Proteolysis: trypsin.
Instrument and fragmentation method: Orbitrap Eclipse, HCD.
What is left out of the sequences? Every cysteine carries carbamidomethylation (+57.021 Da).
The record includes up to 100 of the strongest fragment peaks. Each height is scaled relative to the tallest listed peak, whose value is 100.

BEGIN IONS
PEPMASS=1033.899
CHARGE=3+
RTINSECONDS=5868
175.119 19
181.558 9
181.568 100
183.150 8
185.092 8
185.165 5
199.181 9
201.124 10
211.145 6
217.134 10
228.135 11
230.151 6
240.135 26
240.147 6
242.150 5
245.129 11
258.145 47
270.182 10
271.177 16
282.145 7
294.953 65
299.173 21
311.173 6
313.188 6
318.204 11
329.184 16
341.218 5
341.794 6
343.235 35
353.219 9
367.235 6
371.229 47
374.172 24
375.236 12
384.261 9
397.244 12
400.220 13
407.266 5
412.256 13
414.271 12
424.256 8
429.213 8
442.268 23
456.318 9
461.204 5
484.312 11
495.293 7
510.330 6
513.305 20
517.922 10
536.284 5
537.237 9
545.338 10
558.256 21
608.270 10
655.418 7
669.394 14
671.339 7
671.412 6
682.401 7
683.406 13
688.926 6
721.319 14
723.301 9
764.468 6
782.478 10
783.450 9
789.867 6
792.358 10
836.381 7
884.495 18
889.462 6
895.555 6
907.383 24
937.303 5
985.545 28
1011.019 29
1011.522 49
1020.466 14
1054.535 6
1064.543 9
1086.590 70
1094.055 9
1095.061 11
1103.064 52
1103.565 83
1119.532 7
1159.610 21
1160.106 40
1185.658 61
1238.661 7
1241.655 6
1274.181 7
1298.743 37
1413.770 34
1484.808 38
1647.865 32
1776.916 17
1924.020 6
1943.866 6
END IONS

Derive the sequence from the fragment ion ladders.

The neutral mass is 3098.675 Da for the 3+ precursor at m/z 1033.899.

y ions: C-terminus first, starting mass water plus a proton (19.018):
y1 175.119: +156.101 = R
y3 375.236: +200.117 = a gap consistent with L/I + S, or T + V
y? 545.338: +170.102 = a gap consistent with A + V, or G + L/I
y? 682.401: +137.063 = H
y? 783.450: +101.049 = T
y? 884.495: +101.045 = T
y? 985.545: +101.050 = T
y? 1086.590: +101.045 = T
y? 1185.658: +99.068 = V
y? 1298.743: +113.085 = L/I
y? 1413.770: +115.027 = D
y? 1484.808: +71.038 = A
y? 1647.865: +163.057 = Y
y? 1776.916: +129.051 = E
Gap from the last y ion to MH+: 1322.77 = residues not identified by this step

b fragments, read from the N-terminus, starting with one proton (1.007):
b2 201.124: +200.117 = a gap consistent with L/I + S, or T + V
b3 258.145: +57.021 = G
b4 371.229: +113.084 = L/I
b5 484.312: +113.083 = L/I
b? 683.406: +199.094 = a gap consistent with A + Q
b? 782.478: +99.072 = V
b? 895.555: +113.077 = L/I

From b 895.555, y 1776.916 and the neutral mass: 428.22 = residues not identified by this step

These singly charged ions give only part of the sequence: {200.117}GLL{199.094}VL{428.22}EYADLVTTTTH{170.102}{200.117}R. Leu and Ile weigh the same, so both are written L.

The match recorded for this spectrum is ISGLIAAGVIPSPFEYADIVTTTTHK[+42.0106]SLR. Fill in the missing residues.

200.117 Da is IS, whose residues add up to 200.116.
199.094 Da is AAG, whose residues add up to 199.096.
428.22 Da is PSPF, whose residues add up to 428.206.
170.102 Da is K[+42.0106], whose residues add up to 170.106.
200.117 Da is SL, whose residues add up to 200.116.
Whole peptide: calculated 3098.665 Da, measured 3098.675.

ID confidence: 99%
Labelled peaks:
175.12  y1+
183.15  IP-CO internal
185.09  PS internal
201.12  b2+
211.15  IP internal
217.13  PF-CO internal
228.14  AGV internal
230.15  a3+
240.14  b3-H2O+
245.13  PF internal
258.15  b3+
270.18  GVI internal
271.18  y2-NH3+
282.15  PSP internal
299.17  AAGV internal
313.19  IAAG internal
341.22  AGVI internal
343.24  a4+
353.22  b4-H2O+
367.24  GVIP internal
371.23  b4+
374.17  PFE internal
375.24  y3+
397.24  VIPS internal
429.21  PSPF internal
456.32  a5+
461.20  SPFE internal
484.31  b5+
537.24  PFEY internal
545.34  y4+
558.26  PSPFE internal
608.27  PFEYA internal
655.42  a8+
682.40  y5+
683.41  b8+
721.32  PSPFEY internal
723.30  PFEYAD internal
764.47  b9-H2O+
782.48  b9+
783.45  y6+
884.50  y7+
895.56  b10+
985.55  y8+
1011.02  y17++
1011.52  y17++ iso1
1054.54  y18++
1086.59  y9+
1094.06  y19-H2O++
1103.06  y19++
1103.57  y19++ iso1
1159.61  y20++
1160.11  y20++ iso1
1185.66  y10+
1298.74  y11+
1413.77  y12+
1484.81  y13+
1647.87  y14+
1776.92  y15+